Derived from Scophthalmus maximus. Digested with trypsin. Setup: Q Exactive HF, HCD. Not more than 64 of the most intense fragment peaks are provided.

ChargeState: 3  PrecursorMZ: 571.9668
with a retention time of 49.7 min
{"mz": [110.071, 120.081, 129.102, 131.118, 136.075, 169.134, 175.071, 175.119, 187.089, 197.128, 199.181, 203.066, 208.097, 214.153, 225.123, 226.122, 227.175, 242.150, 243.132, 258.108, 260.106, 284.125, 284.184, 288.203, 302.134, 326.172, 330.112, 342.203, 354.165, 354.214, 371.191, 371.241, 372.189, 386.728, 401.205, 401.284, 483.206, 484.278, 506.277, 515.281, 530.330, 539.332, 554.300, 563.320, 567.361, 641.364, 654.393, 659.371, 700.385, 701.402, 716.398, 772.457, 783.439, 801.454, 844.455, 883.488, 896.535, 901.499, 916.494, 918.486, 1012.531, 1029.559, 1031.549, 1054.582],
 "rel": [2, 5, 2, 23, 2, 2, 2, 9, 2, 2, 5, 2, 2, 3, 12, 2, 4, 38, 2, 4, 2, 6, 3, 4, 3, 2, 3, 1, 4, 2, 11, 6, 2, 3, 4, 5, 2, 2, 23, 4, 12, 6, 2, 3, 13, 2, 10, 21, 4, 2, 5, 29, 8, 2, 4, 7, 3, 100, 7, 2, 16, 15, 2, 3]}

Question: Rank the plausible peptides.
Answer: DSVVMQSALESPVPVR
Conf.: almost certain, 99%

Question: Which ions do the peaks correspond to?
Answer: a2 (175.071), y1 (175.119), b2 (203.066), b3-H2O (284.125), y5++ (284.184), b3 (302.134), y3-NH3 (354.214), y3 (371.241), b4 (401.205), y9++ (484.278), y5 (567.361), y6 (654.393), y7 (783.439), y10 (1054.582)
Likely co-fragmented peptide: IQELEELLR, 2+, precursor 571.83. Ions: b2 (242.150), y2 (288.203), b3 (371.191), y3 (401.284), y4 (530.330), y5 (659.371), y6 (772.457), y7 (901.499), y8 (1029.559)